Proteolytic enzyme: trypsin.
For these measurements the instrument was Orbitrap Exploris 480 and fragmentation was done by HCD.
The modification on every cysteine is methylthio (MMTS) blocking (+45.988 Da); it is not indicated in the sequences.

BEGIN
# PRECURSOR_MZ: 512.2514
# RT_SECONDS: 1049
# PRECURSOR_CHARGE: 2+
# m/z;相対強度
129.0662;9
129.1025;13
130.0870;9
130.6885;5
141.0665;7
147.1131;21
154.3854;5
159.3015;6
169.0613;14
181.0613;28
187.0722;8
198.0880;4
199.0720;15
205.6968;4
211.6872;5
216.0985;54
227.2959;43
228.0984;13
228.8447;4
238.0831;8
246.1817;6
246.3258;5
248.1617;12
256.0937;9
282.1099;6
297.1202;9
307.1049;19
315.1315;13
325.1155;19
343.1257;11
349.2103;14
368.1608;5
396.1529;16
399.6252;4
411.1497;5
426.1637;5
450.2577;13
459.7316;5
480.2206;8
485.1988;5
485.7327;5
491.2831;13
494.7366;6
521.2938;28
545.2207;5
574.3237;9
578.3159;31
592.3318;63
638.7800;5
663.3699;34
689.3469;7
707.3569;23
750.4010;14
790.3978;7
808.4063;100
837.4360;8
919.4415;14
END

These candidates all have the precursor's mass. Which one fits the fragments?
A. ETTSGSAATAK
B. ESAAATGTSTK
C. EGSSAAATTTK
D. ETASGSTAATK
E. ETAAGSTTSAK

The answer is EGSSAAATTTK, option C.

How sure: confident
Interpreted peaks: y6 (592.3318), y7 (663.3699), y5 (521.2938), y1 (147.1131), y3 (349.2103), b2-H2O (169.0613), y8 (750.4010), y4 (450.2577), y1-H2O (129.1025), y2 (248.1617), b4-H2O (343.1257), y1-NH3 (130.0870), b3-H2O (256.0937), y6-H2O (574.3237), y9 (837.4360), b2 (187.0722), b6-H2O (485.1988)